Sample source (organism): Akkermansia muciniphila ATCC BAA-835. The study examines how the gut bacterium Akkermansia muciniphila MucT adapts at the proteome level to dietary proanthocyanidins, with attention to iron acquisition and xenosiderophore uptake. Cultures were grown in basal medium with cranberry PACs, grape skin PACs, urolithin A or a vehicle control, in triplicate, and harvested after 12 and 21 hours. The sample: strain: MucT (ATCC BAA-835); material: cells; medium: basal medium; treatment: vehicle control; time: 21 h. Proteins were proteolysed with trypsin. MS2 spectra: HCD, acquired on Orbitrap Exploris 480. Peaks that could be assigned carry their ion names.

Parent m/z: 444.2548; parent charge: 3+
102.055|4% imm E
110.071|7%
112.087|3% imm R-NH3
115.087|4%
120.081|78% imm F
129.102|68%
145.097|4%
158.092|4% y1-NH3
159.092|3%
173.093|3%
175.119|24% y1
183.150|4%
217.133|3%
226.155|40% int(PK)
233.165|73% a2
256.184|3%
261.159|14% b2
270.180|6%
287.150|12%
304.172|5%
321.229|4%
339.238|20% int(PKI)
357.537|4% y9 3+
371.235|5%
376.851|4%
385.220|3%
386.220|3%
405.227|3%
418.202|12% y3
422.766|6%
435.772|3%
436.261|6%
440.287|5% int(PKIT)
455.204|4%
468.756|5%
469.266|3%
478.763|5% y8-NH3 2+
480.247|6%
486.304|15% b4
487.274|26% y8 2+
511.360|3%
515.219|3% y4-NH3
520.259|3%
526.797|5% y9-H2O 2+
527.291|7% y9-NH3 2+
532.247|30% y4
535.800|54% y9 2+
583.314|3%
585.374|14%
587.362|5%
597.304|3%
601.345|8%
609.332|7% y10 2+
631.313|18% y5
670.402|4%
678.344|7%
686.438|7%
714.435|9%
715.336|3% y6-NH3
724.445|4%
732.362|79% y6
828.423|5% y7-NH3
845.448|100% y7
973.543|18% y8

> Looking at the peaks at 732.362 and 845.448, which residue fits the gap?
The spacing of 113.086 matches leucine or isoleucine (L/I), whose residue mass is 113.084.

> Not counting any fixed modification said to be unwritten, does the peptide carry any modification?
No modifications to list.

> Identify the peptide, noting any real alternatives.
LFPKITVNNER - high, 99%